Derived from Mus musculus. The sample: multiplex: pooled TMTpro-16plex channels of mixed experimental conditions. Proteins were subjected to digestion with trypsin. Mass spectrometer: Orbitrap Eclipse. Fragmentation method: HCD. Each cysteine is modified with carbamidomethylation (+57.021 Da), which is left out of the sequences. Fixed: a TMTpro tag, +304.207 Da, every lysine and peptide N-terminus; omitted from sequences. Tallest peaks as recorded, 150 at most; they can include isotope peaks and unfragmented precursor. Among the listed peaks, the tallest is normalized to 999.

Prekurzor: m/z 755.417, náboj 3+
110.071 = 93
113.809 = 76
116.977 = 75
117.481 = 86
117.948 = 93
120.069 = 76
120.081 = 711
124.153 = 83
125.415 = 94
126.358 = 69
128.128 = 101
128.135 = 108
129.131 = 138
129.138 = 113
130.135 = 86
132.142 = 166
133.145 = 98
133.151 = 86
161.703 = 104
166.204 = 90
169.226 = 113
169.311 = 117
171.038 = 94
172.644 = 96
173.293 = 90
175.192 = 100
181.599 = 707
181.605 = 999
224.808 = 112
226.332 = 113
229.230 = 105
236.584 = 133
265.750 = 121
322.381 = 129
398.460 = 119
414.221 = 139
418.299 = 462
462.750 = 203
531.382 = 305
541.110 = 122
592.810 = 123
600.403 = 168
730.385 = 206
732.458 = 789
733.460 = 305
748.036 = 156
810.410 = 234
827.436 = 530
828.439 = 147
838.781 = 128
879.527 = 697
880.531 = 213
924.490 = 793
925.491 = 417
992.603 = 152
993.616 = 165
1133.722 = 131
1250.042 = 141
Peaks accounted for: y7 730.39, y8 +P 827.44, y8 2+ 414.22, y9 +P 924.49, y9 2+ 462.75, b1 +L 418.30, b2 +I 531.38, b4 +SN 732.46, b5 +F 879.53, b6 +L 992.60, y8-NH3 810.41, b3-H2O 600.40, immonium F 120.08, tag reporter 128.13, tag reporter 128.14, tag reporter 129.13, tag reporter 129.14, tag reporter 130.14, tag reporter 132.14, tag reporter 133.15, tag reporter 133.15, b4 13C 733.46, y8 13C 828.44, b5 13C 880.53, y9 13C 925.49
Hits:
  LISNFLFSNPPPAQTSAR | 0.90
Theoretical neutral mass: 2263.2286 Da
Intensity explained: 59%
Cleavages seen: 8 of 17
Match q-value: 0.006
Residues whose order the peaks leave open: S3-N4, F7-N9, P12-R18